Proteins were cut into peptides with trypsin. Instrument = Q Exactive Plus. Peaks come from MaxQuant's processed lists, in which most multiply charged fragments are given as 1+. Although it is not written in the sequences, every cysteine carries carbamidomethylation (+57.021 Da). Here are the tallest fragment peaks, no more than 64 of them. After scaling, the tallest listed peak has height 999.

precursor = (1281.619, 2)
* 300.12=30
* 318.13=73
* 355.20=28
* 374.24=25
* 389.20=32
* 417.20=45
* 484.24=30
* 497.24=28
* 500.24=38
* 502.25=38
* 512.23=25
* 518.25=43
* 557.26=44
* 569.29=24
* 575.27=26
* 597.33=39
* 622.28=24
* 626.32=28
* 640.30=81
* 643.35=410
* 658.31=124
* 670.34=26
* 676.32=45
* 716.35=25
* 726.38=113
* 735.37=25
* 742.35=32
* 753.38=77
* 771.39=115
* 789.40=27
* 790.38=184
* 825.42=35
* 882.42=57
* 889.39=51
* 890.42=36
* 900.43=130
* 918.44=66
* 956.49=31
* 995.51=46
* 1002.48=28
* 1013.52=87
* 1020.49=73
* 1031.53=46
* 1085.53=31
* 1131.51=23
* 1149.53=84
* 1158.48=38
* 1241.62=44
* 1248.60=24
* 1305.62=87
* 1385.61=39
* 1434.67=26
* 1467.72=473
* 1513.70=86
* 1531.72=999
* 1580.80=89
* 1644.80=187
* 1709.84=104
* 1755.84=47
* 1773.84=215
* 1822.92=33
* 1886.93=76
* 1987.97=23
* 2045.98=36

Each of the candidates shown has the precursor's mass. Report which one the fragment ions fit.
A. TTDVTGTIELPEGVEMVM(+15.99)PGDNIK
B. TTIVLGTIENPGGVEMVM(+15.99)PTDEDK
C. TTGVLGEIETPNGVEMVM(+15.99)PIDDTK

A, sequence TTDVTGTIELPEGVEMVM(+15.99)PGDNIK. Matched b and y ions: 21 for A, 0 for B and 0 for C.

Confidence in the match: very high, 99%
Explained peaks: [(1531.72, "y14"), (1467.72, "y14-CH4SO"), (643.35, "y6"), (1773.84, "y16"), (1644.80, "y15"), (790.38, "y7"), (900.43, "b9-H2O"), (658.31, "b7-H2O"), (771.39, "b8-H2O"), (726.38, "y7-CH4SO"), (1709.84, "y16-CH4SO"), (1580.80, "y15-CH4SO"), (1013.52, "b10-H2O"), (1305.62, "y12"), (1513.70, "y14-H2O"), (1149.53, "y10"), (1886.93, "y17"), (318.13, "b3"), (1020.49, "y9"), (918.44, "b9"), (1755.84, "y16-H2O"), (1031.53, "b10"), (417.20, "b4"), (676.32, "b7"), (1241.62, "y12-CH4SO"), (557.26, "b6-H2O"), (518.25, "b5"), (500.24, "b5-H2O"), (1822.92, "y17-CH4SO"), (389.20, "a4"), (1085.53, "y10-CH4SO"), (956.49, "y9-CH4SO"), (300.12, "b3-H2O"), (497.24, "PGDNI internal"), (626.32, "y6-NH3"), (1002.48, "y9-H2O"), (789.40, "b8"), (1434.67, "y13"), (575.27, "b6"), (374.24, "y3"), (512.23, "PEGVE internal"), (1248.60, "y11"), (1131.51, "y10-H2O"), (1987.97, "y18")]